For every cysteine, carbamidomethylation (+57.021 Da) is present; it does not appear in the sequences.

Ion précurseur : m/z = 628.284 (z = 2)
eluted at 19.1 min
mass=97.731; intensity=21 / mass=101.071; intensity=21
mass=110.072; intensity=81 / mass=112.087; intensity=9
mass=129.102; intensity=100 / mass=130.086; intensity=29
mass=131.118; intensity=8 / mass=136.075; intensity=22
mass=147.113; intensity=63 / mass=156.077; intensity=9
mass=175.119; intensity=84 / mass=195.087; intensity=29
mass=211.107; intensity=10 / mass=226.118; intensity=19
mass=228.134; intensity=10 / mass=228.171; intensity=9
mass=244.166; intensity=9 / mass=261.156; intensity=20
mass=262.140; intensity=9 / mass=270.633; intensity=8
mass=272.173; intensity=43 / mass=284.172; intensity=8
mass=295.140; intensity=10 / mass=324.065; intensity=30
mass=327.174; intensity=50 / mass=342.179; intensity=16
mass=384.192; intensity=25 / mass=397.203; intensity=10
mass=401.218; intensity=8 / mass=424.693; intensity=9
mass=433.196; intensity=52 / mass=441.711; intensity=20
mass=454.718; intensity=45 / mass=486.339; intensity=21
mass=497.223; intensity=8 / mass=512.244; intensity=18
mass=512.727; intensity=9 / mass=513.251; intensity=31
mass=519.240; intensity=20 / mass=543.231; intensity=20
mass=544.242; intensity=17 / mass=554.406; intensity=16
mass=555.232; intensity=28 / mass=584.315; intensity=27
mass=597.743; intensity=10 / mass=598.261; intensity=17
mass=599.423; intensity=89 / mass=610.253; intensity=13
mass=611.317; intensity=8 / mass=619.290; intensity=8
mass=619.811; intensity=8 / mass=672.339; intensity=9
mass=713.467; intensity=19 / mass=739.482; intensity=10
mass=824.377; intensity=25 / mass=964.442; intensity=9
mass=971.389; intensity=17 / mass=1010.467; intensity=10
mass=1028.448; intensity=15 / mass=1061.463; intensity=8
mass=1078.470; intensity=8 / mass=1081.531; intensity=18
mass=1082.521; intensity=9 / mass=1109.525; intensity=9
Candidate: INGM[Oxidation]SM[Oxidation]ETVNK 90%
Modified residues: oxidation on M4 and oxidation on M6; Calculated monoisotopic mass: 1254.5584 Da; Intensity explained: 19%; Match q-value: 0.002; Order not fixed by the main ion series: I1-N2, G3-M4, S5-V9
Marked peaks:
129.102,y1-H2O
130.086,y1-NH3
147.113,y1
211.107,b2-NH3
228.134,b2
261.156,y2
824.377,y7
964.442,y9-CH4SO

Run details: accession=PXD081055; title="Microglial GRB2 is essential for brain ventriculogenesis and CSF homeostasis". Source species: Mus musculus. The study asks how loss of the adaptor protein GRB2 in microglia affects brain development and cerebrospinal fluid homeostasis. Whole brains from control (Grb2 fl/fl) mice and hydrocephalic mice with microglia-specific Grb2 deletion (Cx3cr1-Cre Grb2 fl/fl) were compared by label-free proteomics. Sample details: material: whole brain; genotype: wild type (Grb2 fl/fl control). Proteolysis was carried out with trypsin. Instrument: Q Exactive Plus (fragmentation by HCD).